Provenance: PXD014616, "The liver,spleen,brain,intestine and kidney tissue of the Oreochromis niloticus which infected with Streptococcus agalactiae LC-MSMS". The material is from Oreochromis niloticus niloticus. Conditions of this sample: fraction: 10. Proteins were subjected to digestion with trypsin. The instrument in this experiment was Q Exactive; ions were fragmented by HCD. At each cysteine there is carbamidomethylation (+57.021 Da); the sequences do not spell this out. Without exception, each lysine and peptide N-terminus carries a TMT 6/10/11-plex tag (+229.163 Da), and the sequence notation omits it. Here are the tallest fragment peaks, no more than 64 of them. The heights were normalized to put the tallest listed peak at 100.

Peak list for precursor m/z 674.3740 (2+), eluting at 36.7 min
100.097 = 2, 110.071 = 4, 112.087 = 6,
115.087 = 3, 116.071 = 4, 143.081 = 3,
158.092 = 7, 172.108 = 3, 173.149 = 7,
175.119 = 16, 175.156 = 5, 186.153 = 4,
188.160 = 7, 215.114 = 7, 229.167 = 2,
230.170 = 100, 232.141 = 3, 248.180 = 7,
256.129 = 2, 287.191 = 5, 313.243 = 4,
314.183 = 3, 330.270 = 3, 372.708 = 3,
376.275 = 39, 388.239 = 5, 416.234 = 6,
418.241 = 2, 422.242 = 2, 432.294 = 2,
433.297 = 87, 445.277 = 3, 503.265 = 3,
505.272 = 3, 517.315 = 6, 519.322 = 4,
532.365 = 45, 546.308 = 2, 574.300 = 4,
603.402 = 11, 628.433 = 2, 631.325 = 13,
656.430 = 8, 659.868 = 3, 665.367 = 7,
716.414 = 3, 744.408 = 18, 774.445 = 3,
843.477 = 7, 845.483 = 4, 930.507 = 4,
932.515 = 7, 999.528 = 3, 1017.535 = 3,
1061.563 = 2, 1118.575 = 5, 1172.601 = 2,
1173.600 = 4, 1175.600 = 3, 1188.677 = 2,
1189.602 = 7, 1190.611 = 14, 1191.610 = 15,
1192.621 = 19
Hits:
#1 GESAGLVSSVGR: secure
Modified residues: only the fixed ones | Calculated monoisotopic mass: 1346.7357 Da | Precursor error: -1.7 ppm | Explained intensity: 42% | Bond coverage: 11 of 11 | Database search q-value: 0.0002 | Stretches of unproven order: none
Fragment assignments:
mz,ion
112.087,immonium R-NH3
158.092,y1-NH3
175.119,y1
215.114,y2-NH3
230.170,tag ion
232.141,y2
287.191,b1
314.183,y3-NH3
388.239,a2
416.234,b2
418.241,y4
503.265,b3
505.272,y5
546.308,a4
574.300,b4
631.325,b5
665.367,prec-H2O++
716.414,a6
744.408,b6
774.445,y8
843.477,b7
845.483,y9
930.507,b8
932.515,y10
999.528,b9-H2O
1017.535,b9
1061.563,y11